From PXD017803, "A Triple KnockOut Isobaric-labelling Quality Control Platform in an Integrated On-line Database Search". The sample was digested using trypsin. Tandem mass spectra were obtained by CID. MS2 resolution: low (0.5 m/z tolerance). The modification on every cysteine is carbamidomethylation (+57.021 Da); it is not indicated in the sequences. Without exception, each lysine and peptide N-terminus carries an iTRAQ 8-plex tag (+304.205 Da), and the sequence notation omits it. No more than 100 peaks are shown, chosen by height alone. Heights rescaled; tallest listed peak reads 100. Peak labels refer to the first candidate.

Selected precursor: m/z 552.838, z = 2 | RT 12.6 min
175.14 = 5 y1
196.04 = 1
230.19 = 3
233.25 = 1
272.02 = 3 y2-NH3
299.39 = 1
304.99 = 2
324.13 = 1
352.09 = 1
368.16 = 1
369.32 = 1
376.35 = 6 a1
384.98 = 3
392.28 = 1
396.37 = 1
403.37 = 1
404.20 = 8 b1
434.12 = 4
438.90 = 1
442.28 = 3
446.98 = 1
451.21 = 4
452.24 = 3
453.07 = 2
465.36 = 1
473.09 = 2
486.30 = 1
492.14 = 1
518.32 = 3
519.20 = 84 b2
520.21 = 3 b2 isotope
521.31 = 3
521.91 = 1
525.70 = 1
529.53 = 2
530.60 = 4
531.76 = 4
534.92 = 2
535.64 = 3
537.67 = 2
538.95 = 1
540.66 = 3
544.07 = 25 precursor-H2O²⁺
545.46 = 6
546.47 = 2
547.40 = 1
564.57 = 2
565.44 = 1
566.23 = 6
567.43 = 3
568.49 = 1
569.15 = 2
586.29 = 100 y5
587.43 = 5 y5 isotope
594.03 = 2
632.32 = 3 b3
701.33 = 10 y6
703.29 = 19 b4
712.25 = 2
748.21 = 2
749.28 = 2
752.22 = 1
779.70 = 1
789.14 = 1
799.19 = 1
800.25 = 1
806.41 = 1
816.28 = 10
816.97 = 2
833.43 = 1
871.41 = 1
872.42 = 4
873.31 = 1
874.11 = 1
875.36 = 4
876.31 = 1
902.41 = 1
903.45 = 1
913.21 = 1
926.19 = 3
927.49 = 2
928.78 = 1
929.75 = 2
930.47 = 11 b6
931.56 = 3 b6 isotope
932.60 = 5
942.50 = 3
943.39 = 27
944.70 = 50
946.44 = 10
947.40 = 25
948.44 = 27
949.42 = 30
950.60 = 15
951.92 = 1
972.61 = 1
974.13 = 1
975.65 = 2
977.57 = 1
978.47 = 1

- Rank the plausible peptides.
  VDLALNR
Confidence in the match: 0.98

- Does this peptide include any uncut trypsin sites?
  None were missed.

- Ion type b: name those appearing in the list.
  b1, b2, b3, b4 and b6.